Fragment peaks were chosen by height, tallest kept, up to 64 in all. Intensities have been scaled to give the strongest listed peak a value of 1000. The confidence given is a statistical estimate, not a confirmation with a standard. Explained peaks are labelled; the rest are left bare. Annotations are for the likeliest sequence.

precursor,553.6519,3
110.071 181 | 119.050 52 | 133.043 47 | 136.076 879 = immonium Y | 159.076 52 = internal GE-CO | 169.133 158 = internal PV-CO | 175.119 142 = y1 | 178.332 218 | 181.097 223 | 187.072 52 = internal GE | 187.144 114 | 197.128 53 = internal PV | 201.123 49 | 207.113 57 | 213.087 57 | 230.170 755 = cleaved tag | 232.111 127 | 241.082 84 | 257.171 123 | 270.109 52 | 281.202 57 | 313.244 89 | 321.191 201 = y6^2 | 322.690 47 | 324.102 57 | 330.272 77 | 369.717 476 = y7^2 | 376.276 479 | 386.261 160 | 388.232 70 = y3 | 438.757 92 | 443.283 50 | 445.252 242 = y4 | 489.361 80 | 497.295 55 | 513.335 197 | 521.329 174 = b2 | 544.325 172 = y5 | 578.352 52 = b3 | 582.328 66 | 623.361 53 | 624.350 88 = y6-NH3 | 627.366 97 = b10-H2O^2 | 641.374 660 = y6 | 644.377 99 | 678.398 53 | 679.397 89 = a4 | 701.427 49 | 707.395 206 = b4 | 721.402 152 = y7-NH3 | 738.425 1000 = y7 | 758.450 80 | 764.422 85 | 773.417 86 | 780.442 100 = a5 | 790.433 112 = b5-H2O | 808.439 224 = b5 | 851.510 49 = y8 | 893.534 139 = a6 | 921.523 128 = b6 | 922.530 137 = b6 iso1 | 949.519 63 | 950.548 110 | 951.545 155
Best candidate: YK[TMT6plex]GETLPPVGVNR (firm)
Theoretical neutral mass: 1657.9354 Da | Mass error: -0.9 ppm | Share of listed intensity explained: 64% | Precursor neutral mass: 1657.934 Da | Order taken from the database: Y1-K2, V11-N12

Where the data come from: This sample is of Homo sapiens origin. Recorded for this sample: material: cultured cells. Proteins were digested with trypsin. The instrument in this experiment was Orbitrap Fusion Lumos; ions were fragmented by HCD.